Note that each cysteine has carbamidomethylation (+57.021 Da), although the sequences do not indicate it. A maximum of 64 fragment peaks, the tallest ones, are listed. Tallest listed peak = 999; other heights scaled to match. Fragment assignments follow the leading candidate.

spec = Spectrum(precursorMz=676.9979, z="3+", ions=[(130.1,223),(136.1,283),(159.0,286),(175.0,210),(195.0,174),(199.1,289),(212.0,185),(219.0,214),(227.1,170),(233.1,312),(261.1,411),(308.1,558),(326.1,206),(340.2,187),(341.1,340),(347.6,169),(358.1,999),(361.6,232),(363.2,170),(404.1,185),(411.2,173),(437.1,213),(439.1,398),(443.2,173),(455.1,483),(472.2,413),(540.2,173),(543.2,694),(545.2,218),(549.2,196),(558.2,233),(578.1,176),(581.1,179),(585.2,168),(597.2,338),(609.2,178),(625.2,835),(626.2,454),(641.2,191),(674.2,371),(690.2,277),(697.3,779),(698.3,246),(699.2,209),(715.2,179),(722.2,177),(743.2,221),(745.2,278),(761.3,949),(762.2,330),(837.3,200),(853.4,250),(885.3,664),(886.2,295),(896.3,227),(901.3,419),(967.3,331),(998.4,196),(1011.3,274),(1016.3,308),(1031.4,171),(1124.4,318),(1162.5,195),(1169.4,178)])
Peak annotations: [(261.1, "y2 +NK"), (358.1, "y3 +P"), (472.2, "y4 +N"), (543.2, "y5 +A"), (690.2, "y6 +M[Oxidation]"), (761.3, "y7 +A"), (1031.4, "y10 +NGV"), (308.1, "b3 +LGH"), (439.1, "b4 +M"), (625.2, "b5 +W"), (722.2, "b6 +P"), (361.6, "b6++"), (443.2, "b7++ +Y"), (998.4, "b8 +I"), (1169.4, "b10 +NG"), (585.2, "b10++"), (340.2, "y3-H2O"), (341.1, "y3-NH3"), (411.2, "a4"), (885.3, "b7 or b16++"), (136.1, "imm Y"), (159.0, "imm W"), (626.2, "b5 iso1"), (762.2, "y7 iso1")]
Leading candidate: LGHMWPYINGVAM[Oxidation]ANPNK
Match probability: 0.99
Modified residues: oxidation on M13
Chemical formula: C91H137N25O24S2
Error: +0.4 ppm
Cleavages seen: 13 of 17
Species: Trichodesmium erythraeum
Measured neutral mass: 2027.972 Da

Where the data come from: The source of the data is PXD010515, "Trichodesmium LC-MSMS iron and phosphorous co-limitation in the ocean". Sample origin: Trichodesmium erythraeum IMS101. The sample: strain: IMS101. Protease: trypsin. Instrument of acquisition: Orbitrap Fusion. Fragment tolerance: 0.5 m/z.